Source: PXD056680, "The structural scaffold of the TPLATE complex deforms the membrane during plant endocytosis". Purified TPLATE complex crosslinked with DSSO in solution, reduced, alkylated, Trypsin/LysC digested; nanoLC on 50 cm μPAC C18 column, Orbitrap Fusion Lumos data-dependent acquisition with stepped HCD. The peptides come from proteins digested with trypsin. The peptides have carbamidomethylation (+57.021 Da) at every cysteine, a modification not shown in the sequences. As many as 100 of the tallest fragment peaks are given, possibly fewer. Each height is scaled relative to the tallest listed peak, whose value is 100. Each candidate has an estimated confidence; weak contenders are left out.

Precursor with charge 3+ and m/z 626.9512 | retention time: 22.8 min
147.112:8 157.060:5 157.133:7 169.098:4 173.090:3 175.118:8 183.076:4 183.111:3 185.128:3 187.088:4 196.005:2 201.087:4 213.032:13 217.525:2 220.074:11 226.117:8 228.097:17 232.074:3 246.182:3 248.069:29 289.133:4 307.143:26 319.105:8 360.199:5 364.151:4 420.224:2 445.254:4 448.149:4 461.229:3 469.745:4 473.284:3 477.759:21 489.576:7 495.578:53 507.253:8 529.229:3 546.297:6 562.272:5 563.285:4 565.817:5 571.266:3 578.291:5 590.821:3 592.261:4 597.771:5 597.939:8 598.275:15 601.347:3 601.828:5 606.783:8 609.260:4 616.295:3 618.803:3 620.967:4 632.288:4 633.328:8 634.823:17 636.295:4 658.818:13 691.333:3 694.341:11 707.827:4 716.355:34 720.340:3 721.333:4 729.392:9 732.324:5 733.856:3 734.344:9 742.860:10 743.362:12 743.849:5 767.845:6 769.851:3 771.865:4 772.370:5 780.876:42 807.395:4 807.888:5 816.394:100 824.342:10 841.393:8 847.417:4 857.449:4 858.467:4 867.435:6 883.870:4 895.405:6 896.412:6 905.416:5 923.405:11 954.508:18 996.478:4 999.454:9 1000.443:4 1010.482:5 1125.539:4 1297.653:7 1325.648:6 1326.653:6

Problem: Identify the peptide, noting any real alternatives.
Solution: {"SCAEYIRPHEESICK": "90%"}

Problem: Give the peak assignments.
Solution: 147.112 -> y1; 307.143 -> y2; 420.224 -> y3; 507.253 -> y4; 636.295 -> y5; 999.454 -> y8; 634.823 -> y10++; 716.355 -> y11++; 780.876 -> y12++; 816.394 -> y13++; 896.412 -> y14++; 597.939 -> y14+++; 248.069 -> b2; 319.105 -> b3; 448.149 -> b4; 289.133 -> y2-H2O; 771.865 -> y12-H2O++; 772.370 -> y12-NH3++; 807.395 -> y13-H2O++; 807.888 -> y13-NH3++; 220.074 -> a2; 364.151 -> AEY internal; 598.275 -> y14+++ iso1